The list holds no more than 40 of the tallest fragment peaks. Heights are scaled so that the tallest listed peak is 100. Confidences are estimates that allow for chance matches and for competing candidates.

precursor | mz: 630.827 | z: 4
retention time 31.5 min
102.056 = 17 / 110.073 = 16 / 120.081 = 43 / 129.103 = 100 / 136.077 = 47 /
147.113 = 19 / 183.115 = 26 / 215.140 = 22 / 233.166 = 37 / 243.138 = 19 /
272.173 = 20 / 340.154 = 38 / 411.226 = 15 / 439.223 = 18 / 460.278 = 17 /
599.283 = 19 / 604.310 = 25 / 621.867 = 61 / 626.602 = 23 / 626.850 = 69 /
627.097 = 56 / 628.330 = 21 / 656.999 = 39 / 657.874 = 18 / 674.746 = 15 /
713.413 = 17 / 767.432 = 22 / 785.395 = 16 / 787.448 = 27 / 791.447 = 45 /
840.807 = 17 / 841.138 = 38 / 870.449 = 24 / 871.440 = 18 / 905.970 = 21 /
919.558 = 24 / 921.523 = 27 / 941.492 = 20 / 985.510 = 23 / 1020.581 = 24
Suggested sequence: [-17.0265]-QVEVLSAAGLEHQHEGLASMFKR
How sure: fairly confident, 90%
Modifications: cyclisation to pyroglutamate on the N-terminus; Chemical formula: C110H174N32O34S; Explained intensity: 27%; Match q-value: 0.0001; Protein's organism: Acididesulfobacillus acetoxydans; Neutral mass: 2519.279 Da
Fragment assignments: imm(E) (102.056), imm(H) (110.073), imm(F) (120.081), a2 (183.115), b3 (340.154), a4 (411.226), b4 (439.223), y16^3+ (604.310), y18^3+ (656.999), y13^2+ (785.395), y15^2+ (870.449), y16^2+ (905.970), y17^2+ (941.492)

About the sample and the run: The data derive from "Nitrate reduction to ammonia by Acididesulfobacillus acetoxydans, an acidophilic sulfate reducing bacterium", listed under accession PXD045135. organism=Acididesulfobacillus acetoxydans. Protease for the digest: trypsin. Spectra from Orbitrap Exploris 480, fragmentation method HCD.